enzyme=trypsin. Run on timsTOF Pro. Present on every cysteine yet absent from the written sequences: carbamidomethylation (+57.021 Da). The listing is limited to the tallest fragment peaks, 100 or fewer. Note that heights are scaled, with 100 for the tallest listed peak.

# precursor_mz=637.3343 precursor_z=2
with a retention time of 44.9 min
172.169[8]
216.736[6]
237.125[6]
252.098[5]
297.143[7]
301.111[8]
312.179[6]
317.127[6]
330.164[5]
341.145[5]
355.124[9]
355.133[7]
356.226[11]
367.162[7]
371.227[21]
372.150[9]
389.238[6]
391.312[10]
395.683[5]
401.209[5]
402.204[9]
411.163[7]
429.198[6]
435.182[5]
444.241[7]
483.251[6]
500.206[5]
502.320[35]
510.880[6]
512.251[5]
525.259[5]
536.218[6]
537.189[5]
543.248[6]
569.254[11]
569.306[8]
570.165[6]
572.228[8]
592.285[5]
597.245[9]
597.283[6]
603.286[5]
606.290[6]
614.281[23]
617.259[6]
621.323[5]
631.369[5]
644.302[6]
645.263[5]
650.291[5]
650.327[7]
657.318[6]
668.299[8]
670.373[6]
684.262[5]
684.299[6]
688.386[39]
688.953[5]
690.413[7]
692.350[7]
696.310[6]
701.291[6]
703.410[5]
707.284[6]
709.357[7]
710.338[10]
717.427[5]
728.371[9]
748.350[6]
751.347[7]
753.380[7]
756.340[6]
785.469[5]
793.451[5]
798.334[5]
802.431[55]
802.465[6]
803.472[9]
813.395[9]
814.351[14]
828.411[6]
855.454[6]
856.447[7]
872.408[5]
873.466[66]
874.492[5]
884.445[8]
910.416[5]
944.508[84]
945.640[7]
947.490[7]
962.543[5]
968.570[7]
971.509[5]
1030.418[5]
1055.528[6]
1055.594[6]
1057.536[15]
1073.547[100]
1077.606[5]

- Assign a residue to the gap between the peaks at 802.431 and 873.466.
  The peaks are 71.035 apart, matching alanine (A) with residue mass 71.037.

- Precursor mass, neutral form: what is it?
  1272.654 Da, i.e. (m/z − 1.00728) × 2.

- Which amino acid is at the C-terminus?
  Lysine, K.

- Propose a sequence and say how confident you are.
  SLEAANGELELK (prob. 99%)

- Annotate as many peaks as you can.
  NGE internal: 301.111
b3: 330.164
y3-H2O: 371.227
ANGE internal: 372.150
y3: 389.238
b4: 401.209
GELE internal: 429.198
y4: 502.320
b6-NH3: 569.254
y5: 631.369
y6-H2O: 670.373
y6: 688.386
y7: 802.431
y8-H2O: 855.454
y8-NH3: 856.447
y8: 873.466
y9: 944.508
y10-H2O: 1055.528
y10: 1073.547